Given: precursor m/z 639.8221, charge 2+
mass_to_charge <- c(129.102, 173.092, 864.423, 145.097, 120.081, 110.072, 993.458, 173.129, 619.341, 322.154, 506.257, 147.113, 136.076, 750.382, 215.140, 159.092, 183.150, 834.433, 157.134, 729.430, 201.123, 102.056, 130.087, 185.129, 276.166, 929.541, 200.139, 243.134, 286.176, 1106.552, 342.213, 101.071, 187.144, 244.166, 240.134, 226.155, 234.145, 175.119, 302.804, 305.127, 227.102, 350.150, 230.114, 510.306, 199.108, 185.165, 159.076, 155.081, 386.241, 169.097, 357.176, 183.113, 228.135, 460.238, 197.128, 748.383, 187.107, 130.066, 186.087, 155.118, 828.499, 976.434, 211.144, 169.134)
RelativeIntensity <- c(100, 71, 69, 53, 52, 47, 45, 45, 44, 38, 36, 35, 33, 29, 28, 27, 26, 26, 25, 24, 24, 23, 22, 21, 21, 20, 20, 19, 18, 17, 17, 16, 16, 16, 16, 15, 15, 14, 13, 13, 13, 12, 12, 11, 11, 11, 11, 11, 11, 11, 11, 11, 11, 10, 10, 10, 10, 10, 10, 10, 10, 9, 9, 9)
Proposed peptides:
1. TALENMLTETR (confidence 99%)
Formula: C52H91N15O20S
Theoretical neutral mass: 1277.6286 Da
Mass error: +0.9 ppm
Intensity explained: 32%
Bonds covered: 8 of 10
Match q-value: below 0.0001
Fragment ions: imm E at 102.056; a2 at 145.097; b2-H2O at 155.081; b2 at 173.092; y1 at 175.119; y2 at 276.166; b3 at 286.176; int(LEN) at 357.176; y4 at 506.257; y5 at 619.341; y6 at 750.382; y7 at 864.423; y8-NH3 at 976.434; y8 at 993.458; y9 at 1106.552

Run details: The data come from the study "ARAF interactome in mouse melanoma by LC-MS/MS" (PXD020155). The sample was sourced from Mus musculus. Enzymatic digestion was performed using trypsin. The fragmentation method was HCD, and the measurements were made on Q Exactive HF-X.